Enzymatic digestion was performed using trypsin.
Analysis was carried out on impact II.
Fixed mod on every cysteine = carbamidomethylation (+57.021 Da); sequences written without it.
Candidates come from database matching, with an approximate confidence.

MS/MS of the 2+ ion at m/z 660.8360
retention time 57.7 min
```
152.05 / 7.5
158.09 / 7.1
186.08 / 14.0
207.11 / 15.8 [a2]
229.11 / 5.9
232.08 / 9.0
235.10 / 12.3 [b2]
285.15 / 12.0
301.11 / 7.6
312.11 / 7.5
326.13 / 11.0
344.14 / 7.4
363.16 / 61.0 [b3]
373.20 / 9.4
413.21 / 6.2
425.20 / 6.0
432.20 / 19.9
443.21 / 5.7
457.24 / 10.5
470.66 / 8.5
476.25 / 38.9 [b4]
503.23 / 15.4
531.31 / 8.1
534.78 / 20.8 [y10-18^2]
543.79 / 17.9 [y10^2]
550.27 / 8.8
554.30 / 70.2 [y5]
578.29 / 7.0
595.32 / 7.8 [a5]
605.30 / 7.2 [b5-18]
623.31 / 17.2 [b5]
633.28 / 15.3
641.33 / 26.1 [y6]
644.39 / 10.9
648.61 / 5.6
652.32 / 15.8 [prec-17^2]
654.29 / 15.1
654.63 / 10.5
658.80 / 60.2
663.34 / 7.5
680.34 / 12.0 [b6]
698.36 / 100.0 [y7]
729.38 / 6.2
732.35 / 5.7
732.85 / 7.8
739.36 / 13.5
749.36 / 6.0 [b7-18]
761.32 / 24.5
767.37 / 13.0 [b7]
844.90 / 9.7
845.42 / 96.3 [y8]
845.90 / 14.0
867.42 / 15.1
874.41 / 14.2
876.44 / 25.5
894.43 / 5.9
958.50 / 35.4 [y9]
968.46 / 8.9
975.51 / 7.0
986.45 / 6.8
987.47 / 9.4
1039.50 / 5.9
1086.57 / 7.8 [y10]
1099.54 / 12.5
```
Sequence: SFQLFGSPPGQR [0.99]
PTMs: none
Formula: C60H89N17O17
Precursor mass error: -3.6 ppm
Backbone bonds with an ion: 6 of 11
Order not shown by the fragments: S1-F2, P8-R12